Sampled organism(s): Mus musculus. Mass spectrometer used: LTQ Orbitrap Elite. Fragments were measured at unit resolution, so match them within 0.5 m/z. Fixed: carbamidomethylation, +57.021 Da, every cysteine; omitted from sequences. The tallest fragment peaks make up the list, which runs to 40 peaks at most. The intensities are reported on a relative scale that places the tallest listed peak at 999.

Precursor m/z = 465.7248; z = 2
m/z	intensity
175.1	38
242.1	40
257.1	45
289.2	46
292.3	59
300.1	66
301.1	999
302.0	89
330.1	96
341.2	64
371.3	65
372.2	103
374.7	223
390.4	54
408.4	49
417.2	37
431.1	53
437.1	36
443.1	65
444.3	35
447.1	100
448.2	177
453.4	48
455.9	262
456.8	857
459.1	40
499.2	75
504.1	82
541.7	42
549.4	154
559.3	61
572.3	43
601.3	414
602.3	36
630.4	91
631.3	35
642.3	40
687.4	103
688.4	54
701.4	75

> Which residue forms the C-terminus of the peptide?
R = arginine.

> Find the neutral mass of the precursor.
Using (m/z − 1.00728) × 2, the mass is 929.435 Da.

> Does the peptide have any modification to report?
Yes, it has ammonia loss on the N-terminus.

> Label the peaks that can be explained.
y1 +R = 175.1, y2 +N = 289.2, y4 +NT = 504.1, y5 +P = 601.3, y5^2 = 301.1, y6^2 +F = 374.7, b3 +[-17.0265]-QAF = 330.1, b6 +PNT = 642.3, y3-18 = 372.2, p-18^2 = 456.8, y5 13C = 602.3

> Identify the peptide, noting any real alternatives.
[-17.0265]-QAFPNTNR
Assignment confidence: very strong, 99%
Lower-ranked matches: none